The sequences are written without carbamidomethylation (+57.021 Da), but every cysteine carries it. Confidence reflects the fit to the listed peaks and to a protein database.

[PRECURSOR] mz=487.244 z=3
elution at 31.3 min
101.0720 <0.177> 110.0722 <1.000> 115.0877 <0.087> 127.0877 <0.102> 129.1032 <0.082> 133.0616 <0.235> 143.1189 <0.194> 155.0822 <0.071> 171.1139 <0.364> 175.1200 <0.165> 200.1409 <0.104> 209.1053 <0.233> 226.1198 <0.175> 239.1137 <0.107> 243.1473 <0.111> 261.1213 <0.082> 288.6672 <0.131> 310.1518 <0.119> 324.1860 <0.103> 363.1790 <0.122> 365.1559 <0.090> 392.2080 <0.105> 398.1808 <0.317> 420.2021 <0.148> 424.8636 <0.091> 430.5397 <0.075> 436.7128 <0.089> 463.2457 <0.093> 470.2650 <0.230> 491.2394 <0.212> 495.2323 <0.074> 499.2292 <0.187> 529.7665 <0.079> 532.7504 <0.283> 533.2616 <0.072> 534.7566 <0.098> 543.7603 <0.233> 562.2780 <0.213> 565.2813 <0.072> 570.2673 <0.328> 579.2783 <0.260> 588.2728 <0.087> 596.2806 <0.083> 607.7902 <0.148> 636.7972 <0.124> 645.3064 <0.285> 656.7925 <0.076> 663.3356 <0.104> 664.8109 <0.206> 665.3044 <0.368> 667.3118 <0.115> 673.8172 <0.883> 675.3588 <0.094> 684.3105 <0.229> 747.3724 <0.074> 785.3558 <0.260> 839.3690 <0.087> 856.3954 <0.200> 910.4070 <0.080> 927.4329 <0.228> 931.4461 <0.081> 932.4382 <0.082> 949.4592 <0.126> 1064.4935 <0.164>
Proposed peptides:
1) IGPQHAATNATHAGN (confidence 99%)
Mods: none; Formula: C60H94N22O21; Theoretical neutral mass: 1458.6964 Da; Protein: Ras-related protein Rab-2A (RAB2A, P61019); Organism: Homo sapiens
Ion assignments: 133.0616: y1 | 261.1213: y3 | 398.1808: y4 | 499.2292: y5 | 570.2673: y6 | 684.3105: y7 | 785.3558: y8 | 856.3954: y9 | 927.4329: y10 | 1064.4935: y11 | 532.7504: y11++ | 645.3064: y13++ | 430.5397: y13+++ | 673.8172: y14++ | 171.1139: b2 | 675.3588: b7 | 839.3690: y9-NH3 | 910.4070: y10-NH3 | 588.2728: y12-NH3++ | 636.7972: y13-NH3++ | 664.8109: y14-H2O++ | 665.3044: y14-NH3++ | 143.1189: a2 | 127.0877: int GP-CO | 155.0822: int GP | 209.1053: int HA | 226.1198: int PQ | 239.1137: int TH | 310.1518: int ATH | 363.1790: int PQH | 420.2021: int GPQH | 101.0720: Imm-Q | 110.0722: Imm-H

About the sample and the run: Organism of origin: Homo sapiens. Conditions of this sample: method: Q Exactive, LC-MS/MS. The method of fragmentation was HCD.